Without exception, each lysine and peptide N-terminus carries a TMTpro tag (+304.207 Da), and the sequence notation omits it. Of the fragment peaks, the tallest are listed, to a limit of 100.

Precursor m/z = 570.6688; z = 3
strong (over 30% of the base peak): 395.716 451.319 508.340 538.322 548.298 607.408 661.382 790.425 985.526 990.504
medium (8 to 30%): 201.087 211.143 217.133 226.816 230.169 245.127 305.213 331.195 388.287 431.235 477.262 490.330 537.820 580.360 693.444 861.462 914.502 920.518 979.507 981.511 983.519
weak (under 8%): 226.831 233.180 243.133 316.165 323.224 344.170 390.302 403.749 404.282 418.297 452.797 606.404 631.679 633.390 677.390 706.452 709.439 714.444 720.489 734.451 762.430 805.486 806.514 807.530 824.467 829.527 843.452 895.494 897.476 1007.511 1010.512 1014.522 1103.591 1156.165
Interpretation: GDALEAEIVGK, probability 0.99
Modified residues: only the fixed ones; Elemental formula: C63[13C]14H130N14[15N]4O24; Backbone bonds with an ion: 9 of 10; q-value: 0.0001; Neutral mass: 1708.985 Da
Labelled peaks:
201.09 internal-EA
243.13 internal-LE
305.21 whole tag
451.32 y1
477.26 b2
490.33 y2-H2O
508.34 y2
548.30 b3
607.41 y3
633.39 a4
661.38 b4
720.49 y4
762.43 a5
790.43 b5
843.45 b6-H2O
861.46 b6
990.50 b7
1103.59 b8

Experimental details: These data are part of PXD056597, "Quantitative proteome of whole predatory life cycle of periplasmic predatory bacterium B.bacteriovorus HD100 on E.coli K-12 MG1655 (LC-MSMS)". Organism of origin: Bdellovibrio bacteriovorus HD100. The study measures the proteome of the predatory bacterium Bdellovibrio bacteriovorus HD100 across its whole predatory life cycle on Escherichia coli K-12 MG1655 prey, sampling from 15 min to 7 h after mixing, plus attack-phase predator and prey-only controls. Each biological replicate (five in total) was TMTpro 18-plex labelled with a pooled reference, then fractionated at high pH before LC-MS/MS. Sample conditions: strain: HD100 and K-12 MG1655; material: cell pellet; genotype: wild type; medium: Ca/HEPES buffer. Proteins were proteolysed with trypsin. Instrument of acquisition: Orbitrap Fusion Lumos.